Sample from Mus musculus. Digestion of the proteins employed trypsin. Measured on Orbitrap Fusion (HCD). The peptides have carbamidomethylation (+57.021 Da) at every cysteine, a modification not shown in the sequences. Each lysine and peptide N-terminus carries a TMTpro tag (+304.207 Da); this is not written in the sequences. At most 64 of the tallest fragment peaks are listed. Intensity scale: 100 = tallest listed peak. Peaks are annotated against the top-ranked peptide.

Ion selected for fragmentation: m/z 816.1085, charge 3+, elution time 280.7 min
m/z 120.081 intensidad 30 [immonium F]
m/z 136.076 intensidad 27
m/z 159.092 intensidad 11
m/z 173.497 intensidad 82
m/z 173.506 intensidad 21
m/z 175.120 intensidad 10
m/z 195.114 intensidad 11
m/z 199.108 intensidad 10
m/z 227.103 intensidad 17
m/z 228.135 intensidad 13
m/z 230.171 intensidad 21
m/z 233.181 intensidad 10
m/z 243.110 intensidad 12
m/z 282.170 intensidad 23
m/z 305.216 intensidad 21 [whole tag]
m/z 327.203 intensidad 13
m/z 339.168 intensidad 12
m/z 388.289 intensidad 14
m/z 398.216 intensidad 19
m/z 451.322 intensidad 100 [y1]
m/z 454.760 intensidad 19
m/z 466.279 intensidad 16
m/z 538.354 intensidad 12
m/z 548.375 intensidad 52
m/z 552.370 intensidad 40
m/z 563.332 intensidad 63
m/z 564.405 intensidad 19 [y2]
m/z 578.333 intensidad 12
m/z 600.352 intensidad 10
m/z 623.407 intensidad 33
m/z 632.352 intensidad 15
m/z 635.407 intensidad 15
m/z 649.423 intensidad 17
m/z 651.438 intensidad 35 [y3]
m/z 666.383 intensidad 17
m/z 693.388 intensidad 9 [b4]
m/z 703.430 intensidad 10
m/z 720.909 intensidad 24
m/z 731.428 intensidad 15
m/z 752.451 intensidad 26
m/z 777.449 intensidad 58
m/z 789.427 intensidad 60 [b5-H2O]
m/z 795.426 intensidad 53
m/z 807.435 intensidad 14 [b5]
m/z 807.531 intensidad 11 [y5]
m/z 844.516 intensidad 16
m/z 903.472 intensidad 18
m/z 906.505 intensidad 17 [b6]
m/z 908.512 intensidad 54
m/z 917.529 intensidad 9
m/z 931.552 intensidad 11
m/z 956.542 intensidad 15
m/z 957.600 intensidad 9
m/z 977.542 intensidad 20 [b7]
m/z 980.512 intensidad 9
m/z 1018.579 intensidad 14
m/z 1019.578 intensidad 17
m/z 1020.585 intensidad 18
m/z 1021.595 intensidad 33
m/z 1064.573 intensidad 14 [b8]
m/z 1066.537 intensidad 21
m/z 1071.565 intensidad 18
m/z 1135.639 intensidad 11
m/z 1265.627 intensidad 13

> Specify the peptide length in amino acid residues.
18 amino acid residues.

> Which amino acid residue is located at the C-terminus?
Lysine, written K.

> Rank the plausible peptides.
GPSFNVASPESDFGVSLK - 99%
Probable co-eluting peptide: TM(ox)LELLNQLDGFEATK [z=3] - y2 = 552.370, y3 = 623.407, b3 = 666.383, y4 = 752.451, b4 = 795.426, b5 = 908.512, y6 = 956.542, b6 = 1021.595, y7 = 1071.565, b7 = 1135.639